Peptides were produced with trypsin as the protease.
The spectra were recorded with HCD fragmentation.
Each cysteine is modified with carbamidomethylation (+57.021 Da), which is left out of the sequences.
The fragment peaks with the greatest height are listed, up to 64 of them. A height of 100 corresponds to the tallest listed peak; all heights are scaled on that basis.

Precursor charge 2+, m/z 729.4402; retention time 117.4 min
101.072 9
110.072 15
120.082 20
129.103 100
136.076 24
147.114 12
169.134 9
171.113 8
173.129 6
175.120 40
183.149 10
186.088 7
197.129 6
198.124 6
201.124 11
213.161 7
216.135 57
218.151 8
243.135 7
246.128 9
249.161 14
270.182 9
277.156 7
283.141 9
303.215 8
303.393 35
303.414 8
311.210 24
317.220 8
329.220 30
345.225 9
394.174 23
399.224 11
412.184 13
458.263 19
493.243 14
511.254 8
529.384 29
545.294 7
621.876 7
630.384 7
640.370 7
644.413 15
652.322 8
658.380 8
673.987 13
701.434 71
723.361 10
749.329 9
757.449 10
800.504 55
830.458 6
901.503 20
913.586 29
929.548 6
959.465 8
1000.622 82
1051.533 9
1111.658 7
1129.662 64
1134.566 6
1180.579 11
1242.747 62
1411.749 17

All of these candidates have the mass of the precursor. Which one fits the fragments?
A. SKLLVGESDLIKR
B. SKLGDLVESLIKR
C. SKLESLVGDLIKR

The answer is C, SKLESLVGDLIKR. Series b and y, matched ions: 9 for A, 8 for B and 17 for C.

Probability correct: 99%
Identified fragments: int(SL-CO) (173.129), y1 (175.120), b2-H2O (198.124), int(SL) (201.124), int(LV) (213.161), b2 (216.135), int(LE) (243.135), int(LVG) (270.182), y2 (303.215), b3-H2O (311.210), b3 (329.220), b8-NH3(2+) (399.224), b4 (458.263), y4 (529.384), b5 (545.294), y11(2+) (621.876), a6 (630.384), b6-H2O (640.370), y5 (644.413), b6 (658.380), y6 (701.434), b7 (757.449), y7 (800.504), y8 (913.586), y9 (1000.622), y10-H2O (1111.658), y10 (1129.662), y11 (1242.747)